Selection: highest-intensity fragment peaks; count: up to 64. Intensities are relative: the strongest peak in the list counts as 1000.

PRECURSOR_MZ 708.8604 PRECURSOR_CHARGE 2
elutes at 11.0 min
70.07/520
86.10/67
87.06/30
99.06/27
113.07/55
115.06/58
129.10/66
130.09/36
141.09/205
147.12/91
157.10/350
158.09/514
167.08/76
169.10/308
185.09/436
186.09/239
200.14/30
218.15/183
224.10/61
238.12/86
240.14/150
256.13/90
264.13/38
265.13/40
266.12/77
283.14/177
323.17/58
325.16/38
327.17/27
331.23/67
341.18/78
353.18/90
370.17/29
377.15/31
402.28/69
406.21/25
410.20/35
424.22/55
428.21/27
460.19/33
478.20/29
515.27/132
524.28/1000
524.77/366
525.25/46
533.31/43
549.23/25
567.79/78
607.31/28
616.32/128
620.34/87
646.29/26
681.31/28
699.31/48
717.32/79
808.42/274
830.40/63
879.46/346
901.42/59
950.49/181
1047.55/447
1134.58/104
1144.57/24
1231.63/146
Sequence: NAPSPAATSSMAIAK, near certain
Modified residues: none
Formula: C59H101N17O21S
Monoisotopic mass: 1415.7079 Da
Intensity explained: 80%
Protein: L-2-hydroxyglutarate dehydrogenase, mitochondrial (410999, A0A7M7GZX1)
Protein positions: 428-442
Residues the ladder does not order: N1-A2, T8-S9, A14-K15
Peak labels: 86.10 L/I immonium; 129.10 y1-H2O+; 130.09 y1-NH3+; 157.10 int. PS-CO; 158.09 a2+; 167.08 int. PS-H2O; 169.10 int. AP; 185.09 int. PS; 186.09 b2+; 200.14 y2-H2O+; 218.15 y2+; 238.12 int. APS-H2O; 240.14 int. PAA; 256.13 int. APS; 265.13 b3-H2O+; 266.12 b3-NH3+; 283.14 b3+; 331.23 y3+; 341.18 int. PAAT; 353.18 int. APSP; 370.17 b4+; 377.15 int. SSMA; 402.28 y4+; 424.22 int. PSPAA; 428.21 int. PAATS; 515.27 y11-H2O++; 524.28 y11++; 524.77 y11++ isotope; 533.31 y5+; 567.79 y12++; 607.31 y13-H2O++; 616.32 y13++; 620.34 y6+; 808.42 y8+; 879.46 y9+; 950.49 y10+; 1047.55 y11+; 1134.58 y12+; 1231.63 y13+

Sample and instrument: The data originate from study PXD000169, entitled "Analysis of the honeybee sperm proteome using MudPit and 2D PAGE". Species sampled: Apis mellifera. The study catalogues the proteins of honeybee sperm. Sperm was separated from seminal fluid of pooled ejaculates from sexually mature males and analysed by 2D PAGE with LC-MS of spots and by gel-free MudPIT. Proteins were proteolysed with trypsin.